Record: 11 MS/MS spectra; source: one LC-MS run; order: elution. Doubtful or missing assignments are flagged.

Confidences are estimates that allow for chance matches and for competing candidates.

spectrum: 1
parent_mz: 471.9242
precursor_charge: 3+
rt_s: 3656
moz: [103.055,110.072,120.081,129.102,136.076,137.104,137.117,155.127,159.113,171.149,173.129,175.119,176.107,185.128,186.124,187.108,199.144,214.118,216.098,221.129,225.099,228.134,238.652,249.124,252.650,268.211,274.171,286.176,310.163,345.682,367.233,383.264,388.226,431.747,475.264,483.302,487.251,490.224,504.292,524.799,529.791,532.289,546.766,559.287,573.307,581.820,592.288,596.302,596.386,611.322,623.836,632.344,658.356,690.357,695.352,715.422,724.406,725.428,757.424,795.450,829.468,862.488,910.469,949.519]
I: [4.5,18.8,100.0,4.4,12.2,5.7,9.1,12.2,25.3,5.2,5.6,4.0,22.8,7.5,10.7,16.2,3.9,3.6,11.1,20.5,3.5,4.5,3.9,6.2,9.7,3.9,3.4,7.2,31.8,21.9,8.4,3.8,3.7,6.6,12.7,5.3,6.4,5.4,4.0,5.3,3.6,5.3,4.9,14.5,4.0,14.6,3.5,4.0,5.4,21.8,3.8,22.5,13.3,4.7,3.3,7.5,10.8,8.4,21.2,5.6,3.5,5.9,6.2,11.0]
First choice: R(+10.01)SIHDAIC(+125.05)VVR(+10.01) - 50% / R(+10.01)SLHDALC(+125.05)VVR(+10.01) - 50%
Mass alone cannot separate the I and L versions.
Precursor neutral mass: 1412.751 Da
Marked peaks for the first candidate:
- y1, 185.128
- y3, 383.264
- y4, 611.322
- y5, 724.406
- y6, 795.450
- y7, 910.469
- b3, 367.233
- b4, 504.292
- b4++, 252.650
- b5++, 310.163
- b6, 690.357
- b6++, 345.682
- H immonium, 110.072

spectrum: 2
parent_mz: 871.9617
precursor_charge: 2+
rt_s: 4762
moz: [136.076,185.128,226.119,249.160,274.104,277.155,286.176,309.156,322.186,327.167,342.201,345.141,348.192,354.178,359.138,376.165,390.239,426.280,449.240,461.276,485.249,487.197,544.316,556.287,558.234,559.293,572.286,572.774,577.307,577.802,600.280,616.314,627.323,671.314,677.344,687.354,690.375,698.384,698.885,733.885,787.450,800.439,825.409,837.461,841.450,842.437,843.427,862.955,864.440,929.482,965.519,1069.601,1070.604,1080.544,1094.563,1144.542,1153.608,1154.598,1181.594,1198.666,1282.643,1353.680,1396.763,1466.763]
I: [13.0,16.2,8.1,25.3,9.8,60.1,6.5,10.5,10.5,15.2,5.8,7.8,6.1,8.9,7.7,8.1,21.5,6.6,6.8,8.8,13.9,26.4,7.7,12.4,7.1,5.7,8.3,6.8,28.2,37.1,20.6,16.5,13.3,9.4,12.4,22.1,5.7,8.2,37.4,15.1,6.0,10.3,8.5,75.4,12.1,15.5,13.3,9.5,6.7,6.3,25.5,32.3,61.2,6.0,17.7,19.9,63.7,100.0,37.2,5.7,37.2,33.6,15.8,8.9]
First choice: YLIATSEQPIAAYHR(+10.01) - 99%
Calculated monoisotopic mass: 1741.9027 Da
Share of listed intensity explained: 41%
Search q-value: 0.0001
Precursor neutral mass: 1741.909 Da
Marked peaks:
- y1, 185.128
- y2, 322.186
- y3, 485.249
- y4, 556.287
- y5, 627.323
- y7, 837.461
- y8, 965.519
- y9, 1094.563
- y10, 1181.594
- y11, 1282.643
- y12, 1353.680
- y12++, 677.344
- y13, 1466.763
- y13++, 733.885
- b2, 277.155
- b3, 390.239
- b4, 461.276
- b5-H2O, 544.316
- a2, 249.160
- p-H2O++, 862.955
- internal IAT, 286.176
- internal SEQ, 345.141
- Y immonium, 136.076

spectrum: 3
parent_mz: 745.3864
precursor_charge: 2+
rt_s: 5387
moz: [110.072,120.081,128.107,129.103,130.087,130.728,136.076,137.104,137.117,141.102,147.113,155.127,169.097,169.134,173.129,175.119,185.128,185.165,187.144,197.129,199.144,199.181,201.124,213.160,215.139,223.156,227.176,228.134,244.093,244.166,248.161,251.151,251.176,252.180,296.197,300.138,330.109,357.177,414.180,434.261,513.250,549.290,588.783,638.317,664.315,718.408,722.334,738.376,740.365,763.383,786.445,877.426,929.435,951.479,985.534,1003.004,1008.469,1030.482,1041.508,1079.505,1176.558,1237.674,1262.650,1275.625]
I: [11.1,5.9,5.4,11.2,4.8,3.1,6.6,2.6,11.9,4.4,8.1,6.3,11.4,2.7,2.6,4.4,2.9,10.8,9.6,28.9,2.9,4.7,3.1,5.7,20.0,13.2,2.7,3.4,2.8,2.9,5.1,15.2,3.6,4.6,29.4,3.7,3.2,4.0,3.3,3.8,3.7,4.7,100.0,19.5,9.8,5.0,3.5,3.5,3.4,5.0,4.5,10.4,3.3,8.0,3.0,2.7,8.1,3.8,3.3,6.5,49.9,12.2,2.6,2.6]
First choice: LTVPAMNVN(+0.98)DSVTK - 99%
Calculated monoisotopic mass: 1488.7494 Da
Share of listed intensity explained: 65%
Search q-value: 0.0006
Precursor neutral mass: 1488.758 Da
Marked peaks:
- y1, 147.113
- y2, 248.161
- y4, 434.261
- y5, 549.290
- y6, 664.315
- y7, 763.383
- y8, 877.426
- y9, 1008.469
- y10, 1079.505
- y11, 1176.558
- y11++, 588.783
- y12, 1275.625
- y12++, 638.317
- b2, 215.139
- y1-H2O, 129.103
- y1-NH3, 130.087
- b2-H2O, 197.129
- b3-H2O, 296.197
- a2, 187.144
- internal PA-CO, 141.102
- internal PA, 169.097
- internal TV-CO, 173.129
- internal TV, 201.124
- internal PAM, 300.138
- internal PAMN, 414.180
- internal PAMNV, 513.250

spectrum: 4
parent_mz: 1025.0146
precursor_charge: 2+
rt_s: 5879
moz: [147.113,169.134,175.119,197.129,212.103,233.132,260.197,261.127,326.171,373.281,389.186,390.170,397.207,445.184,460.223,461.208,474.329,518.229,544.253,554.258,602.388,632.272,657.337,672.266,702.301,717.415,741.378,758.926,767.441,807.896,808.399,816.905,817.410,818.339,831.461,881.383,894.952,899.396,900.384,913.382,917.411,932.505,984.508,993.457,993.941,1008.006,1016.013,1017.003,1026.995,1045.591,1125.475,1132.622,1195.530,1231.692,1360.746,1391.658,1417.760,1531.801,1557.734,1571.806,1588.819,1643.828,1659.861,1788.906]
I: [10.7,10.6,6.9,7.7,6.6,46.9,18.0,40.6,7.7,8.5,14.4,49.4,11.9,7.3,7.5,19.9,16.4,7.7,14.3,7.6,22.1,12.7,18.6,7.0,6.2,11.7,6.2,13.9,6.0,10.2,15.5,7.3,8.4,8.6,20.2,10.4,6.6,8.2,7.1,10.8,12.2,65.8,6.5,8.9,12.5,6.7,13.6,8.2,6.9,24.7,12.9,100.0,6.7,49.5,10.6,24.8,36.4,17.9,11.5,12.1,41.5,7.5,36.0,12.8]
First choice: M(+15.99)IQ(+0.98)AGNGEVSITNDGATILK - 99%
Calculated monoisotopic mass: 2048.0096 Da
Share of listed intensity explained: 72%
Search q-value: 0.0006
Precursor neutral mass: 2048.015 Da
Marked peaks:
- y1, 147.113
- y2, 260.197
- y3, 373.281
- y4, 474.329
- y6, 602.388
- y7, 717.415
- y8, 831.461
- y9, 932.505
- y10, 1045.591
- y11, 1132.622
- y12, 1231.692
- y13, 1360.746
- y14, 1417.760
- y15, 1531.801
- y16, 1588.819
- y17, 1659.861
- y18, 1788.906
- y18++, 894.952
- b2, 261.127
- b3, 390.170
- b4, 461.208
- b5, 518.229
- b6, 632.272
- b8, 818.339
- b9, 917.411
- y16-NH3, 1571.806
- b2-CH4SO, 197.129
- b3-CH4SO, 326.171
- b4-CH4SO, 397.207
- b7-NH3, 672.266
- b9-H2O, 899.396
- b9-NH3, 900.384
- a2, 233.132
- p-H2O++, 1016.013

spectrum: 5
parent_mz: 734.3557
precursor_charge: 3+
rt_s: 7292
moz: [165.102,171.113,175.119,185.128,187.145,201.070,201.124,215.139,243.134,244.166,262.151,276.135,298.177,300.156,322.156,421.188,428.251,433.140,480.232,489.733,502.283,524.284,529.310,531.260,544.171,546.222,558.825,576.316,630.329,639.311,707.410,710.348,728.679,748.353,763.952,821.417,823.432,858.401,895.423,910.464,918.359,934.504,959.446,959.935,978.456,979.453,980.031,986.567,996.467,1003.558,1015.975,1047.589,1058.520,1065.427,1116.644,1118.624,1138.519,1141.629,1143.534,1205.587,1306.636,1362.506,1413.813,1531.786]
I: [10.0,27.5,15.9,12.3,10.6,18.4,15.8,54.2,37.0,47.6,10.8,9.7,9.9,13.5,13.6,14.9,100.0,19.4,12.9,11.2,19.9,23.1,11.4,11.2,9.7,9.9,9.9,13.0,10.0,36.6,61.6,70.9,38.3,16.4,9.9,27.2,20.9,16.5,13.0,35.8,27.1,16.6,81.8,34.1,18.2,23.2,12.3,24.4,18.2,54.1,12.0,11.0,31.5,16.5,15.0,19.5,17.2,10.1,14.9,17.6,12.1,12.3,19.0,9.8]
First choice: (+42.01)-KIGDEYFTFVTEC(+125.05)KEPK - 90%
Calculated monoisotopic mass: 2200.0398 Da
Share of listed intensity explained: 29%
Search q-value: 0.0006
Precursor neutral mass: 2200.045 Da
Marked peaks:
- y2, 244.166
- y6, 858.401
- y7, 959.446
- y7++, 480.232
- y8, 1058.520
- y9, 1205.587
- y10, 1306.636
- y16++, 1015.975
- b1, 171.113
- b6, 748.353
- b7, 895.423
- b8, 996.467
- b9, 1143.534
- b15++, 979.453
- y6-NH3++, 421.188
- b8-H2O, 978.456
- b8-H2O++, 489.733
- p-NH3+++, 728.679

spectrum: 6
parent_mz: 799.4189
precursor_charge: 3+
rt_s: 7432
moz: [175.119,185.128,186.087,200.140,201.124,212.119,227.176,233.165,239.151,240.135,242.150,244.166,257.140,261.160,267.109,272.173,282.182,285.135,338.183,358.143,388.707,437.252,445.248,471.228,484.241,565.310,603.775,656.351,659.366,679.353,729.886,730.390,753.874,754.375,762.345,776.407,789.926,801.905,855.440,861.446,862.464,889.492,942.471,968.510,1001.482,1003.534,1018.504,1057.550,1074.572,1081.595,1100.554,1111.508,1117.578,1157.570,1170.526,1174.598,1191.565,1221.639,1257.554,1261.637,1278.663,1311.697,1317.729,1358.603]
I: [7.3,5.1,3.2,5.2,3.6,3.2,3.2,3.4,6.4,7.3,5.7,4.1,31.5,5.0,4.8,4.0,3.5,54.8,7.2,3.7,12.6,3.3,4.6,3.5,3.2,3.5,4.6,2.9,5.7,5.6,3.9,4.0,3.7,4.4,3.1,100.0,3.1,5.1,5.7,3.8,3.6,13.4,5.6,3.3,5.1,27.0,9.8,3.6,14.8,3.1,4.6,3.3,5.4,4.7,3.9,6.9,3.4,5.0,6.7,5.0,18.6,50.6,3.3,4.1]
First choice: QKPMEIAGYVGFANLPNQVYR selected as M+1 - 99%
Calculated monoisotopic mass: 2394.2154 Da
Share of listed intensity explained: 56%
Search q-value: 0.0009
Precursor neutral mass: 2395.235 Da (M+1 peak)
Marked peaks:
- y1, 175.119
- y2, 338.183
- y3, 437.252
- y4, 565.310
- y5, 679.353
- y6, 776.407
- y6++, 388.707
- y7, 889.492
- y7++, 445.248
- y8, 1003.534
- y9, 1074.572
- y10, 1221.639
- y11, 1278.663
- b8, 855.440
- b9, 1018.504
- b10, 1117.578
- b11, 1174.598
- b14++, 753.874
- y9-NH3, 1057.550
- y11-NH3, 1261.637
- b2-H2O, 239.151
- b2-NH3, 240.135
- b9-NH3, 1001.482
- b10-NH3, 1100.554
- b11-NH3, 1157.570
- b15-NH3++, 801.905
- internal IA, 185.128
- internal AN, 186.087
- internal IAG, 242.150
- internal PME, 358.143
- internal PMEI, 471.228
- b14++ iso1, 754.375

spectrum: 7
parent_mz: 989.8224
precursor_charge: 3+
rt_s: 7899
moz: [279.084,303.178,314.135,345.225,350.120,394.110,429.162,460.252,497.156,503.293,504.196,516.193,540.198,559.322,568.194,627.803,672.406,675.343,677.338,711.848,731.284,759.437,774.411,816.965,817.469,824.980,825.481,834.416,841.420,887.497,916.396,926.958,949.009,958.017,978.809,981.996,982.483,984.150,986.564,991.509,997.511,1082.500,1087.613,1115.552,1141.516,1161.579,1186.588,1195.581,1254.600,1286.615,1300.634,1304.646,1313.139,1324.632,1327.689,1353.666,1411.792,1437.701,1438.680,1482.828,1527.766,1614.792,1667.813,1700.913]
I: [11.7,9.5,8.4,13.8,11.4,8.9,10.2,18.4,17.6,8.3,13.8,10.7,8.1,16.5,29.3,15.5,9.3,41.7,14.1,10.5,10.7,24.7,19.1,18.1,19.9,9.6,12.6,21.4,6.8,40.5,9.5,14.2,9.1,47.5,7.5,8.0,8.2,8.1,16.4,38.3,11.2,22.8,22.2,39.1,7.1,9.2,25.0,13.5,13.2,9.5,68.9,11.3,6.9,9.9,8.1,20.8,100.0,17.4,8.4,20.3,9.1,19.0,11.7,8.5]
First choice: (+26.02)-EGTDSSQGKPQLVSNINAC(+125.05)QSIVDAVR - 65%
Precursor neutral mass: 2966.445 Da
Marked peaks:
- y3, 345.225
- y4, 460.252
- y5, 559.322
- y6, 672.406
- y7, 759.437
- y8, 887.497
- y9, 1115.552
- y10, 1186.588
- y11, 1300.634
- y13, 1527.766
- y14, 1614.792
- b3, 314.135
- b4, 429.162
- b5, 516.193
- b7, 731.284
- b9, 916.396
- b11, 1141.516
- b12, 1254.600
- b12++, 627.803
- b13, 1353.666
- b13++, 677.338
- b16, 1667.813
- b16++, 834.416
- b18++, 926.958
- b14-H2O++, 711.848
- p-NH3+++, 984.150

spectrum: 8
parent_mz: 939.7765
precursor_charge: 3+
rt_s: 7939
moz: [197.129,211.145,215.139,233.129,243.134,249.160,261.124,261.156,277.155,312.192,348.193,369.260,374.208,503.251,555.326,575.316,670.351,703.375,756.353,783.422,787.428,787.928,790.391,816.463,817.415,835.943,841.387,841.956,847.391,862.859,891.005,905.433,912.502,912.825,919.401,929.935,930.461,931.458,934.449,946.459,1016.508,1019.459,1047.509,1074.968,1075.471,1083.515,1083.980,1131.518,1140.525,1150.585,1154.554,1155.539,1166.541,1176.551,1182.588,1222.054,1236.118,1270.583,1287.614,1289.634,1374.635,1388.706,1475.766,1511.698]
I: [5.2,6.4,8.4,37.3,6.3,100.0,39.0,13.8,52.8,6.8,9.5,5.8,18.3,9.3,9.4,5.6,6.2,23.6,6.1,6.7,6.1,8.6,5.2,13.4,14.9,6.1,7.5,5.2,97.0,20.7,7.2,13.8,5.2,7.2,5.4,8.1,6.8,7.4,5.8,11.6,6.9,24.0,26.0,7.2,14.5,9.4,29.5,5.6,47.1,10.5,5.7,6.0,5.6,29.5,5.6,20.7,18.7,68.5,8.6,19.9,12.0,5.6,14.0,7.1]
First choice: YLPYLEC(+125.05)GLQHSC(+125.05)QDIGANSINK selected as M+1 - 99%
Calculated monoisotopic mass: 2815.2946 Da
Share of listed intensity explained: 64%
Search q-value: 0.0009
Precursor neutral mass: 2816.308 Da (M+1 peak)
Marked peaks:
- y2, 261.156
- y5, 575.316
- y7, 703.375
- y8, 816.463
- y11, 1287.614
- y12, 1374.635
- y13, 1511.698
- y13++, 756.353
- y16++, 905.433
- y17++, 1019.459
- y18++, 1083.980
- y19++, 1140.525
- y21++, 1270.583
- y21+++, 847.391
- b2, 277.155
- b3, 374.208
- y18-H2O++, 1074.968
- y18-NH3++, 1075.471
- y19-H2O++, 1131.518
- a2, 249.160
- internal LP, 211.145
- internal LE-CO, 215.139
- internal PY-CO, 233.129
- internal LE, 243.134
- internal PY, 261.124
- internal PYLE, 503.251

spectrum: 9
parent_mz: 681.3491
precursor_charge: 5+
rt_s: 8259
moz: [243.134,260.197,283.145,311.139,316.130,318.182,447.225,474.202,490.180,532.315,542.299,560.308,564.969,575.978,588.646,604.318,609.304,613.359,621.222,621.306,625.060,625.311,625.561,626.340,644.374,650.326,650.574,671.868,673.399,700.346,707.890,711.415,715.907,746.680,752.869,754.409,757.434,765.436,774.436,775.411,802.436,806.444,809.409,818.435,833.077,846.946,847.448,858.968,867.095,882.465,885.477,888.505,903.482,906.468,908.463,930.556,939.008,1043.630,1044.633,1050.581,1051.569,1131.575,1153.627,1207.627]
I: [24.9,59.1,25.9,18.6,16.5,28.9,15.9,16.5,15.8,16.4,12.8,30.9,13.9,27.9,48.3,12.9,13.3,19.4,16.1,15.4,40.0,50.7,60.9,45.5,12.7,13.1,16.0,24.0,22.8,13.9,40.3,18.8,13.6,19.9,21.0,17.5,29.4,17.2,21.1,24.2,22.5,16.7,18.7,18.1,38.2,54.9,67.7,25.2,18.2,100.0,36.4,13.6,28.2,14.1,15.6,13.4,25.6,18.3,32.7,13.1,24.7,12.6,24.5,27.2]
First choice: LGFLEIETPMMNM(+15.99)IAGGATAKPFVTHHNDLK selected as M+3 - 45% / LGFLEIETPMM(+15.99)NMIAGGATAKPFVTHHNDLK selected as M+3 - 35% / LGFLEIETPM(+15.99)MNMIAGGATAKPFVTHHNDLK selected as M+3 - 10%
The peaks do not settle the modification site.
Precursor neutral mass: 3401.709 Da (M+3 peak)
Marked peaks for the first candidate:
- y2, 260.197
- y10, 1207.627
- y10++, 604.318
- y13++, 754.409
- y15++, 818.435
- y16++, 846.946
- y16+++, 564.969
- y17++, 882.465
- y17+++, 588.646
- y18++, 939.008
- y18+++, 626.340
- y23+++, 833.077
- b3, 318.182
- b5, 560.308
- b6, 673.399
- b7, 802.436
- b8, 903.482
- b10, 1131.575
- y5-NH3, 609.304
- b5-H2O, 542.299
- b8-H2O, 885.477
- a5, 532.315
- a7, 774.436
- internal LE, 243.134
- internal GFLE, 447.225
- internal PMMNM(+15.99), 621.222
- y16++ iso1, 847.448

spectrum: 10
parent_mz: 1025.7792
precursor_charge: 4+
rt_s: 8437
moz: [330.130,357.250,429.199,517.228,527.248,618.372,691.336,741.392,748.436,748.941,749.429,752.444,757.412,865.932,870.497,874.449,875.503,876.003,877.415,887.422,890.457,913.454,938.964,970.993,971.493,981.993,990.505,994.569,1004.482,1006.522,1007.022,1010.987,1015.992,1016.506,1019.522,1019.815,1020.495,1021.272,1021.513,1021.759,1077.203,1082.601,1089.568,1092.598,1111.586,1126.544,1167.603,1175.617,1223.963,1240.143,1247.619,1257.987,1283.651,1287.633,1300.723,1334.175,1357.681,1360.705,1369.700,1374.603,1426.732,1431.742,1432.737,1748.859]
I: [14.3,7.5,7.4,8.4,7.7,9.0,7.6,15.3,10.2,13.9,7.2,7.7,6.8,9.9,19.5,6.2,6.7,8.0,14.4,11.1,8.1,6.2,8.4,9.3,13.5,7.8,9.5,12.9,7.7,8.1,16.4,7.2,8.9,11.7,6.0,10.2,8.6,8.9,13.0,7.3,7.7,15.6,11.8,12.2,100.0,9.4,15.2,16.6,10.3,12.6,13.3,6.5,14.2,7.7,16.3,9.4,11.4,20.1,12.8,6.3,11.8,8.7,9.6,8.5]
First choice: AEEVGIDEKYLIATSEQPIAAYHRDEWLPESSLPIK selected as M+2 - 90%
Calculated monoisotopic mass: 4097.0633 Da
Share of listed intensity explained: 48%
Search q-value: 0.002
Precursor neutral mass: 4099.088 Da (M+2 peak)
Marked peaks:
- y3, 357.250
- y8, 870.497
- y16++, 970.993
- y17++, 1006.522
- y19++, 1111.586
- y19+++, 741.392
- y20++, 1175.617
- y21++, 1240.143
- y22++, 1283.651
- y23++, 1334.175
- y24++, 1369.700
- y32+++, 1223.963
- b3, 330.130
- b4, 429.199
- b11, 1247.619
- b12, 1360.705
- b13, 1431.742
- b16, 1748.859
- b17++, 938.964
- b16-H2O++, 865.932
- y16++ iso1, 971.493
- y17++ iso1, 1007.022
- b13 iso1, 1432.737

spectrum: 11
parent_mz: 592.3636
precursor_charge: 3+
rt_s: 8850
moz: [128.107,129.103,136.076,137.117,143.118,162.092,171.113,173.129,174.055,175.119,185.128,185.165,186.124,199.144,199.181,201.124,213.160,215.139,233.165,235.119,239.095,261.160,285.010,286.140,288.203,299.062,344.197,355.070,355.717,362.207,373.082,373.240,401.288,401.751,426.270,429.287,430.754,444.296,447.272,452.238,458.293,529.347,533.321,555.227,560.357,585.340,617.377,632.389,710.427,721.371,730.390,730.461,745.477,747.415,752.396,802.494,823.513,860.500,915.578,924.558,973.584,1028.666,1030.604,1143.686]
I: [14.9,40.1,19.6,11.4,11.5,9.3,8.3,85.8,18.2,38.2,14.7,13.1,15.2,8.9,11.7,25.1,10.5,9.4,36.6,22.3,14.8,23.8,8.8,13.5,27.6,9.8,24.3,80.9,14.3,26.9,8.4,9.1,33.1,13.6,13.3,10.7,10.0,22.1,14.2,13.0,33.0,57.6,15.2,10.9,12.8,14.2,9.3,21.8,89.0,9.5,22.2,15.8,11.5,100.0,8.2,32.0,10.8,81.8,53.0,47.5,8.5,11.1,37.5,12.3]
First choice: GKPHLVLGLLW(+31.99)QIIR - 90%
Calculated monoisotopic mass: 1774.0618 Da
Share of listed intensity explained: 48%
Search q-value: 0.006
Precursor neutral mass: 1774.069 Da
Marked peaks:
- y1, 175.119
- y2, 288.203
- y3, 401.288
- y4, 529.347
- y5, 747.415
- y6, 860.500
- y6++, 430.754
- y7, 973.584
- y8, 1030.604
- y9, 1143.686
- b2, 186.124
- b5, 533.321
- b6, 632.389
- b7, 745.477
- b7++, 373.240
- b8, 802.494
- b8++, 401.751
- b9, 915.578
- b9++, 458.293
- b10, 1028.666
- y5-NH3, 730.390
- internal LG-CO, 143.118
- internal LG, 171.113
- internal LV-CO, 185.165
- internal LV, 213.160
- internal PH, 235.119
- internal PHLV, 447.272
- internal PHLVL, 560.357
- internal PHLVLG, 617.377

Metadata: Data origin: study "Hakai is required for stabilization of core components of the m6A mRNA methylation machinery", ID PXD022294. Origin (species): Drosophila melanogaster. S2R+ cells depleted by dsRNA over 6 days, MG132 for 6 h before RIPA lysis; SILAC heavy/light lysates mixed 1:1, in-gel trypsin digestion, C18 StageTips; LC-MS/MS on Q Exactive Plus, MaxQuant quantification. Conditions of this sample: strain: S2R+; material: cells; silac mix: Hakai knockdown (heavy) vs lacZ control knockdown (light), forward. Protein cleavage by trypsin. Recorded with HCD fragmentation (instrument: Q Exactive Plus).